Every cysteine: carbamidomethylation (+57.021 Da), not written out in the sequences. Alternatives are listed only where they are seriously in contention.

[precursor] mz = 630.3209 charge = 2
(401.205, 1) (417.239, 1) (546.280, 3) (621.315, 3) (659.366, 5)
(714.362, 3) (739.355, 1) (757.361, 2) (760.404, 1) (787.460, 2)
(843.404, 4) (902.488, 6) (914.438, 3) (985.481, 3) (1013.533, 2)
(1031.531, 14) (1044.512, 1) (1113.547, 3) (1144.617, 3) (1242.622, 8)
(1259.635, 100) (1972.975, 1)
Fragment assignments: 417.239 [y4], 546.280 [y5], 621.315 [p-H2O++], 659.366 [y6], 714.362 [b6], 787.460 [y7], 843.404 [b7], 902.488 [y8], 914.438 [b8], 985.481 [b9], 1013.533 [y9-H2O], 1031.531 [y9], 1113.547 [b10], 1144.617 [y10], 1259.635 [p]
Best match: DLEDKLEAAQK
Reliability: 99%
Mods: none; Calculated monoisotopic mass: 1258.6405 Da; Share of listed intensity explained: 91%; From protein: Uncharacterized protein (PDIGIT_LOCUS7175, A0A9W4UFV2); Protein's organism: Periconia digitata; Observed mass: 1258.627 Da; Order not fixed by the main ion series: none

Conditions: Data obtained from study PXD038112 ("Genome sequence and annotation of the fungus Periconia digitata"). The analysed material came from Periconia digitata. The protein sample was treated with trypsin for digestion. Mass spectrometer: timsTOF Pro.